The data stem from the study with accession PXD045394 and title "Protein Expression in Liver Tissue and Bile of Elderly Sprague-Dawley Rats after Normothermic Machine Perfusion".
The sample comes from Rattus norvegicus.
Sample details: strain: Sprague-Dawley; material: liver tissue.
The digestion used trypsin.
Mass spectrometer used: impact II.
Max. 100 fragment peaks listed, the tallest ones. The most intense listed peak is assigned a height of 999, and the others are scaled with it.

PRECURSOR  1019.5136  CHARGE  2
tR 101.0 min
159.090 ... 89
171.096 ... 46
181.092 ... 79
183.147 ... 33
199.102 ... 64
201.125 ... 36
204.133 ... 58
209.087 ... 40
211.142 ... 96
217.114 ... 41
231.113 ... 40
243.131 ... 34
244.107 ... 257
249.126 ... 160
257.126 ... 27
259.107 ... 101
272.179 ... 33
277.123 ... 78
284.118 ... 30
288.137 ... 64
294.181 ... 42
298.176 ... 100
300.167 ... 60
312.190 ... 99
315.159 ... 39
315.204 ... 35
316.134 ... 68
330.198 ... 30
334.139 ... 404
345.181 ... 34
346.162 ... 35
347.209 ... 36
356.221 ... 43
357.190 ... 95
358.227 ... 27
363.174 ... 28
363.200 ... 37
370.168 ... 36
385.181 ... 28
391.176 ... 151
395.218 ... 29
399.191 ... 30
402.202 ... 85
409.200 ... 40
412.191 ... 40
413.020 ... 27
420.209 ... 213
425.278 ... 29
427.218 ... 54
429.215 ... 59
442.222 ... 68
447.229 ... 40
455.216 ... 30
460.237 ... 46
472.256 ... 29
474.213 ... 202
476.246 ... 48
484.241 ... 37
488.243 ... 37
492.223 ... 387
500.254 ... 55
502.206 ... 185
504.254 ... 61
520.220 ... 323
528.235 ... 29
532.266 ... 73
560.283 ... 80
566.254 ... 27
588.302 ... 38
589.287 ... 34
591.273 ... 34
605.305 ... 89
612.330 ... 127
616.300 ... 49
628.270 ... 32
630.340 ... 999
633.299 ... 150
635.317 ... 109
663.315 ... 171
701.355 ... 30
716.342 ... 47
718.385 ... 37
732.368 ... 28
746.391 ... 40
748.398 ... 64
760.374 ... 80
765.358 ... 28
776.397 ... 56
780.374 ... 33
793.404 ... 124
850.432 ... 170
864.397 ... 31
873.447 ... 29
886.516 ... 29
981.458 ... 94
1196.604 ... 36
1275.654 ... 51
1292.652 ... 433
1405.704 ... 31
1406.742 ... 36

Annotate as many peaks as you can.
204.133: y2
420.209: y4
630.340: y6
793.404: y7
850.432: y8
981.458: y9
1292.652: y12
277.123: b2
334.139: b3
520.220: b4
633.299: b5
746.391: b6
402.202: y4-H2O
612.330: y6-H2O
776.397: y7-NH3
1275.654: y12-NH3
259.107: b2-H2O
316.134: b3-H2O
502.206: b4-H2O
249.126: a2
492.223: a4
605.305: a5
718.385: a6
183.147: internal-IP-CO
201.125: internal-LS
211.142: internal-IP
244.107: internal-GW
294.181: internal-IPT-H2O
298.176: internal-PLS
312.190: internal-IPT
357.190: internal-GWI
391.176: internal-FGW
425.278: internal-IIPT
427.218: internal-PLSE
484.241: internal-PLSEG
500.254: internal-PTLMG
663.315: internal-PTLMGY
159.090: Imm-W

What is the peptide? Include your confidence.
  EFGWIIPTLMGYPLSEGK, probability 99%

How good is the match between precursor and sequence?
From the calculated m/z, 1019.5213, an error of -7.6 ppm follows.